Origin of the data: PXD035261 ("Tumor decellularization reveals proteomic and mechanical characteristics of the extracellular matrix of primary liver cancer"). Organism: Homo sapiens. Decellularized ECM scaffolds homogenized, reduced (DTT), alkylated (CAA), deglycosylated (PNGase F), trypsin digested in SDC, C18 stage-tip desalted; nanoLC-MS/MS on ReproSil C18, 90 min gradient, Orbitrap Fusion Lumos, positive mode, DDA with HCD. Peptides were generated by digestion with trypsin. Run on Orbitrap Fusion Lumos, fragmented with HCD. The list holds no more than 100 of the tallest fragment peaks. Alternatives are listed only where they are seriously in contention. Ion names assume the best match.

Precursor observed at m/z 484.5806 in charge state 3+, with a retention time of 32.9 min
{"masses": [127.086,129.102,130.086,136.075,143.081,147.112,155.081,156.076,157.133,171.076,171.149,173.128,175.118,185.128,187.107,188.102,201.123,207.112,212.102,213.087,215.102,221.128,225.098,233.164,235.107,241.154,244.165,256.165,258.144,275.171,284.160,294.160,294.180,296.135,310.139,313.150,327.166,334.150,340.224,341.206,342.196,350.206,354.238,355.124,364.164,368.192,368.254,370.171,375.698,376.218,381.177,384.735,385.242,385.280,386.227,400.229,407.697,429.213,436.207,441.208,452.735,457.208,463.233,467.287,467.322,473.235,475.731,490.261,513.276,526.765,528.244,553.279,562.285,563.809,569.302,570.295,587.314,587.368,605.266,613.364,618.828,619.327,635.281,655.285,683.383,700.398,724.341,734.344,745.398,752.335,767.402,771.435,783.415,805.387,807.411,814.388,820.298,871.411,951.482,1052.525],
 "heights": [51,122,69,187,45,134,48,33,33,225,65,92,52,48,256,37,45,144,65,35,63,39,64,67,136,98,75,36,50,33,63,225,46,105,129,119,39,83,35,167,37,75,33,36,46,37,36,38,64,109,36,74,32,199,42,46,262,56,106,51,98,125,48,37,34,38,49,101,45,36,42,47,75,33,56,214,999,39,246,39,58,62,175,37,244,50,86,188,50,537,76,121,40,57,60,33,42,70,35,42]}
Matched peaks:
* 147.112 = y(1)+ +K
* 275.171 = y(2)+ +Q
* 376.218 = y(3)+ +T
* 490.261 = y(4)+ +N
* 587.314 = y(5)+ +P
* 294.160 = y(5)++
* 700.398 = y(6)+ +L
* 225.098 = b(2)+ +SH
* 296.135 = b(3)+ +A
* 605.266 = b(6)+ +PPD
* 752.335 = b(7)+ +F
* 129.102 = y(1)-H2O+
* 130.086 = y(1)-NH3+
* 258.144 = y(2)-NH3+
* 473.235 = y(4)-NH3+
* 569.302 = y(5)-H2O+
* 724.341 = a(7)+
* 310.139 = int. PPD
* 313.150 = int. PNT
* 381.177 = int. APPD
* 441.208 = int. PNTQ
* 457.208 = int. PPDF
* 570.295 = int. PPDFL
Candidate peptides: {"SHAPPDFLPNTQK": 0.99}
PTMs: none
Molecular formula: C65H98N18O20
Error: -0.3 ppm
Source protein: Collagen alpha-6(VI) chain (COL6A6, A6NMZ7)
Taxon: Homo sapiens
Neutral mass: 1450.720 Da
Order not fixed by the main ion series: S1-H2, P4-D6